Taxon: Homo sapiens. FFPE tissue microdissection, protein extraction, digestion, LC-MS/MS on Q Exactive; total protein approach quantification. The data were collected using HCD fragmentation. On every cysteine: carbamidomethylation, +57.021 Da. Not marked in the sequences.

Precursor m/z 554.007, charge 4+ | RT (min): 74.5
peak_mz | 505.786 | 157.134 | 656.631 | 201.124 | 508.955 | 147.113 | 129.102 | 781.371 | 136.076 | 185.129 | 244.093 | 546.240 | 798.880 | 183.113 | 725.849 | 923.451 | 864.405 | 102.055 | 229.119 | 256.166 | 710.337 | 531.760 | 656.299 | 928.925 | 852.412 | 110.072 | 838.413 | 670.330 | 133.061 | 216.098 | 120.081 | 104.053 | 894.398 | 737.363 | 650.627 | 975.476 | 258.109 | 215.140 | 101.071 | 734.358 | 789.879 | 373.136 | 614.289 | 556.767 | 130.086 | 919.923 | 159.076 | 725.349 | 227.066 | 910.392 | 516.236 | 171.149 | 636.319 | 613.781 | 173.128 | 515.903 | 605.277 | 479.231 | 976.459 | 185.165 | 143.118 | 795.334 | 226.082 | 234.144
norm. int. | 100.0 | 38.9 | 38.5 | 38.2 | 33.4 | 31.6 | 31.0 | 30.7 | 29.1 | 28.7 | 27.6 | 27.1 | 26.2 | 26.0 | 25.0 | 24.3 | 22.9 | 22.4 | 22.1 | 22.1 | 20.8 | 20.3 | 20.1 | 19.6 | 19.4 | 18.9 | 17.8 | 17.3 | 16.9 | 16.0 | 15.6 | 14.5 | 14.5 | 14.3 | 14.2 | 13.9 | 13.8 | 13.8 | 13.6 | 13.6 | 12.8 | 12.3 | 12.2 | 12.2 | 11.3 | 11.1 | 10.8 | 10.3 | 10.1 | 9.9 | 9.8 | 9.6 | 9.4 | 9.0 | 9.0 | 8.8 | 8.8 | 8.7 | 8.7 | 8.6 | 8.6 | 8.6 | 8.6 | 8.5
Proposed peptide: LDQEMEQLNHHTTTRTQM
ID confidence: secure, 99%
Alternatives: none
Calculated monoisotopic mass: 2212.0001 Da
Species: Homo sapiens
Neutral mass: 2211.999 Da
Residues the ladder does not order: L1-D2, T14-M18
Matched peaks: 201.124 = a2; 798.880 = y13++; 725.849 = y12-NH3++; 864.405 = y14++; 102.055 = immonium E; 229.119 = b2; 928.925 = y15++; 110.072 = immonium H; 838.413 = y7; 670.330 = y11++; 104.053 = immonium M; 737.363 = y6; 975.476 = y8; 101.071 = immonium Q; 734.358 = y12++; 789.879 = y13-H2O++; 373.136 = internal DQE; 614.289 = y10++ iso1; 556.767 = y9++; 919.923 = y15-H2O++; 725.349 = y12-H2O++; 636.319 = y5; 613.781 = y10++; 605.277 = y10-NH3++; 479.231 = y8-H2O++